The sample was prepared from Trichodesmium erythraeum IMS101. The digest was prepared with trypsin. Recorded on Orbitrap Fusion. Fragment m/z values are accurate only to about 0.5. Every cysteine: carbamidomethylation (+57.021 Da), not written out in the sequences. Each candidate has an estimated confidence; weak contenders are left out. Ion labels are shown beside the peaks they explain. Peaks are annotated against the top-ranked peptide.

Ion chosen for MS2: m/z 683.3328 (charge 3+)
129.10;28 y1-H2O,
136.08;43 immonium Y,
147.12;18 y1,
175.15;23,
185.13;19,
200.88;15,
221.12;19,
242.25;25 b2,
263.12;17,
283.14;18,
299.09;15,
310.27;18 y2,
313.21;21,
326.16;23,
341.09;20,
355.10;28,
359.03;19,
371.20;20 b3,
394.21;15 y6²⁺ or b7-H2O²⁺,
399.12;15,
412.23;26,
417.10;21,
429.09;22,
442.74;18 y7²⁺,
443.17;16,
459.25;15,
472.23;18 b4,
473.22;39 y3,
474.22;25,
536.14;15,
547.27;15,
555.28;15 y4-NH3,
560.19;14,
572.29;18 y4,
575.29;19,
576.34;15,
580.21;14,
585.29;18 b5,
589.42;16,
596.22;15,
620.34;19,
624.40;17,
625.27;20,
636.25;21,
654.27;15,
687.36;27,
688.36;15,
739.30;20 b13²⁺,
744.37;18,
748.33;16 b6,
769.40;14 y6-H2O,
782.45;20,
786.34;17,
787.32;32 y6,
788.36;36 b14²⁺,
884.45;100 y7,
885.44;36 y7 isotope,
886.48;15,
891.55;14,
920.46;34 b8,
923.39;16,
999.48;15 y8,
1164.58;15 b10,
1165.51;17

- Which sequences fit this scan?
  LKETLYGDEDPSQVYYK [99%]

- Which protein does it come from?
  arsenite-transporting ATPase (Tery_0013, Q11AD6), residues 301 to 317.

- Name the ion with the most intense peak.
  Peak at m/z 884.45, assigned y7: the last 7 residues (PSQVYYK), charge 1+.